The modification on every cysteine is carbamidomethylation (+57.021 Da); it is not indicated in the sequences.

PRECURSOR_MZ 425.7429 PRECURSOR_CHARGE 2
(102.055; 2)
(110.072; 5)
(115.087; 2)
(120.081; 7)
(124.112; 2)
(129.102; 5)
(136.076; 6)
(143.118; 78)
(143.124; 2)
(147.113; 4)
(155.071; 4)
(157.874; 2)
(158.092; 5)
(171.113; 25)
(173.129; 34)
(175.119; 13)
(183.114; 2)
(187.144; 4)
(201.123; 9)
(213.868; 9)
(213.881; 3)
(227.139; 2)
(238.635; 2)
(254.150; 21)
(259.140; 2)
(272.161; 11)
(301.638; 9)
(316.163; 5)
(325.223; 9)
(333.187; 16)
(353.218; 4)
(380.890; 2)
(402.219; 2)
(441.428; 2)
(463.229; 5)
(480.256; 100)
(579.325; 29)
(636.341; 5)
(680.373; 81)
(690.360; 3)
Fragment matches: y1 +R 175.119, y3 +GT 333.187, y4 +F 480.256, y5 +V 579.325, y6 +T 680.373, b2 +GI 171.113, b3 +T 272.161, y1-NH3 158.092, y2-NH3 259.140, y3-NH3 316.163, y4-NH3 463.229, b3-H2O 254.150, b4-H2O 353.218, a2 143.118, int TV-CO 173.129, int TV-H2O 183.114, int TV 201.123, imm. F 120.081
Plausible peptides:
- GITVFGTR: 0.99
Elemental formula: C38H63N11O11
Calculated monoisotopic mass: 849.4709 Da
Error: +0.5 ppm
Intensity explained: 84%
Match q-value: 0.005
Order taken from the database: G1-I2, G6-T7

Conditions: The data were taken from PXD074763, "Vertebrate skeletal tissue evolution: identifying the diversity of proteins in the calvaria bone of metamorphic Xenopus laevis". Sample species: Xenopus laevis. Stage NF60 calvaria cleaned with collagenase/trypsin and dried, chondroitinase-treated, then extracted sequentially with 4 M guanidine (E1) and 0.5 M EDTA (E2). SP3 cleanup and trypsin digestion, reversed-phase nanoLC on UltiMate 3000 with Q Exactive HF-X, HCD. Experimental condition: material: calvaria bone (frontoparietal); time: stage NF60 (metamorphic tadpole). The proteins had been digested by trypsin. What were the spectra measured on? Q Exactive HF-X. Note that fragments of known charge are reported as if singly charged.